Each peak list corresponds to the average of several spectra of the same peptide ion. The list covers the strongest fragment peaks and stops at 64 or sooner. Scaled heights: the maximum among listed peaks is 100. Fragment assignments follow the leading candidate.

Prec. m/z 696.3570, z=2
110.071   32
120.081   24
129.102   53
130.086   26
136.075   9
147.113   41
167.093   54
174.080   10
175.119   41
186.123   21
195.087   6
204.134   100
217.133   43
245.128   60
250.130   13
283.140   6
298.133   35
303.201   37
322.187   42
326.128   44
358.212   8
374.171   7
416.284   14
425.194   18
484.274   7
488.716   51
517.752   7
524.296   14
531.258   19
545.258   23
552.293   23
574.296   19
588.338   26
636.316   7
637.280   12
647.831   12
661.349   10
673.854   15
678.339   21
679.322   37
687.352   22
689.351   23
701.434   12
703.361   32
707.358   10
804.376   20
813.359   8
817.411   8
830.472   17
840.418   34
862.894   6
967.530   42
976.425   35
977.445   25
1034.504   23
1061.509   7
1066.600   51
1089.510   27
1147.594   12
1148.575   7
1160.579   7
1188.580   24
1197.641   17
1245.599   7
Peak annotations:
ion	m/z
y1	147.113
y2	204.134
y3	303.201
y4	416.284
y6	588.338
y7	703.361
y8	840.418
y10	1034.504
y10++	517.752
y11	1147.594
y11++	574.296
y12++	647.831
b2	245.128
b3	358.212
b5	552.293
b6	689.351
b7	804.376
b9	976.425
b9++	488.716
b10	1089.510
b10++	545.258
b11	1188.580
b12	1245.599
y1-H2O	129.102
y1-NH3	130.086
y2-H2O	186.123
a2	217.133
a5	524.296
a6	661.349
a10	1061.509
a11	1160.579
precursor-H2O++	687.352
GH-CO internal	167.093
GH internal	195.087
imm(H)	110.071
imm(F)	120.081
b9 isotope	977.445
Proposed peptide: PFIGHHN[+0.9840]GDIVGK
Reliability: 99%
Backbone bonds with an ion: 10 of 12

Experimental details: The sample was sourced from Escherichia coli. Precursor fragmentation: HCD.